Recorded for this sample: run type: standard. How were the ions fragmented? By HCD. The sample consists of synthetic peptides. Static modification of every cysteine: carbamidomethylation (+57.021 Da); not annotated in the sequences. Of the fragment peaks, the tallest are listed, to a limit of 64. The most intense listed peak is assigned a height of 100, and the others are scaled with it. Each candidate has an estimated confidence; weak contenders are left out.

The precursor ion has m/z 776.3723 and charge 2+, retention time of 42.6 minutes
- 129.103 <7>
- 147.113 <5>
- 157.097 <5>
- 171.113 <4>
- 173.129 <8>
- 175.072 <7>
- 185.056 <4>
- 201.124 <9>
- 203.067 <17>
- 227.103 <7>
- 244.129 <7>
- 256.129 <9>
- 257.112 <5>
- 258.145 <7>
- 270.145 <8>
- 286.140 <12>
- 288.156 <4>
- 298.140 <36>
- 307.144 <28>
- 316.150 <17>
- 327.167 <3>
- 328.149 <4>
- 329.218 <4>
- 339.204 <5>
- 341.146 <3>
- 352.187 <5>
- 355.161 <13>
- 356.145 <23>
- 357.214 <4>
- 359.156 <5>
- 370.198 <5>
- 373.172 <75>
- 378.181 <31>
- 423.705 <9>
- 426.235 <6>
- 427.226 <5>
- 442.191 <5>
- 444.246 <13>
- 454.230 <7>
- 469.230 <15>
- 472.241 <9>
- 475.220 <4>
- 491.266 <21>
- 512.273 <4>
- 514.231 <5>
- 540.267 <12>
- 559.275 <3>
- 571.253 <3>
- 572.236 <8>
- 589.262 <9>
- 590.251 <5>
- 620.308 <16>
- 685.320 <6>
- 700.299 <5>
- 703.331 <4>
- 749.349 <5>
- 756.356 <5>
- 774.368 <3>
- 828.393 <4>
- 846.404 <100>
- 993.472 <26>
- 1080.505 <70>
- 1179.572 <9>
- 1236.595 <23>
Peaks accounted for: 147.113 -> y_1 +K; 307.144 -> y_2 +C; 378.181 -> y_3 +A; 491.266 -> y_4 +L; 620.308 -> y_5 +E; 749.349 -> y_6 +E; 846.404 -> y_7 +P; 423.705 -> y_7++; 993.472 -> y_8 +F; 1080.505 -> y_9 +S; 1179.572 -> y_10 +V; 1236.595 -> y_11 +G; 203.067 -> b_2 +DS; 316.150 -> b_3 +L; 373.172 -> b_4 +G; 472.241 -> b_5 +V; 559.275 -> b_6 +S; 129.103 -> y_1-H2O; 828.393 -> y_7-H2O; 185.056 -> b_2-H2O; 298.140 -> b_3-H2O; 355.161 -> b_4-H2O; 454.230 -> b_5-H2O; 175.072 -> a_2; 288.156 -> a_3; 444.246 -> a_5; 157.097 -> int GV; 171.113 -> int LG; 173.129 -> int SL-CO; 201.124 -> int SL; 227.103 -> int PE; 244.129 -> int GVS; 258.145 -> int SLG; 356.145 -> int PEE; 357.214 -> int SLGV; 469.230 -> int PEEL; 540.267 -> int PEELA; 700.299 -> int PEELAC
Call: DSLGVSFPEELACK
Probability: 0.99
Modified residues: only the fixed ones
Formula: C67H106N16O24S
Theoretical neutral mass: 1550.7287 Da
Precursor error: +0.9 ppm
Matched intensity: 83%
Measured neutral mass: 1550.730 Da